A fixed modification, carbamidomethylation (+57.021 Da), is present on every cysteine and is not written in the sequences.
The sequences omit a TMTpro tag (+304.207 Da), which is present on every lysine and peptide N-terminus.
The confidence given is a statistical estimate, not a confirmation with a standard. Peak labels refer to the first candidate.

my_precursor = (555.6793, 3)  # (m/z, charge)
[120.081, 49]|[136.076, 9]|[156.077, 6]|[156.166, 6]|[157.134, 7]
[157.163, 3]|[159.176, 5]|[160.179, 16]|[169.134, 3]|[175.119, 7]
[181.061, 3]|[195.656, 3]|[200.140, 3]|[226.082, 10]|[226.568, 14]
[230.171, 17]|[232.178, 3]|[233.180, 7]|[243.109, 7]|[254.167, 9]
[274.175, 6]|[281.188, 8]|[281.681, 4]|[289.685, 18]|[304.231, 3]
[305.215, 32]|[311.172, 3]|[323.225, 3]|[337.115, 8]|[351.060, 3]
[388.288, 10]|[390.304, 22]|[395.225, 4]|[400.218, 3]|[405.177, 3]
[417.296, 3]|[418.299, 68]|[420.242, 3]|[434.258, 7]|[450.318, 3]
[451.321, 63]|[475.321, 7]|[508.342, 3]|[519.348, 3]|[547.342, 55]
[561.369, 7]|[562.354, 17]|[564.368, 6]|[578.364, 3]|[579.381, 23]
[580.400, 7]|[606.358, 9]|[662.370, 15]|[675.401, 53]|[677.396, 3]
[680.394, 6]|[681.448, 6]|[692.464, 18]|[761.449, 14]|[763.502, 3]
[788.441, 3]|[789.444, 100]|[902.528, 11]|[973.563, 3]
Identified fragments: 451.321: y1 +K; 579.381: y2 +Q; 692.464: y3 +L; 763.502: y4 +A; 418.299: b1 +L; 547.342: b2 +E; 675.401: b3 +Q; 789.444: b4 +N; 902.528: b5 +L; 973.563: b6 +A; 561.369: y2-H2O; 562.354: y2-NH3; 281.681: y2-NH3 2+; 390.304: a1; 519.348: a2; 761.449: a4; 243.109: internal QN; 305.215: tag ion
Hits:
1) LEQNLALQK 0.99
Molecular formula: C62[13C]14H131N15[15N]4O21
Calculated monoisotopic mass: 1664.0118 Da
Intensity explained: 60%
Cleavages seen: 8 of 8
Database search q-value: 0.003
Taxon: Rattus norvegicus
Precursor neutral mass: 1664.016 Da

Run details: The biological material was derived from Rattus norvegicus. Sample conditions: material: whole brain. Digested with trypsin. Instrument and fragmentation method: Orbitrap Fusion, HCD.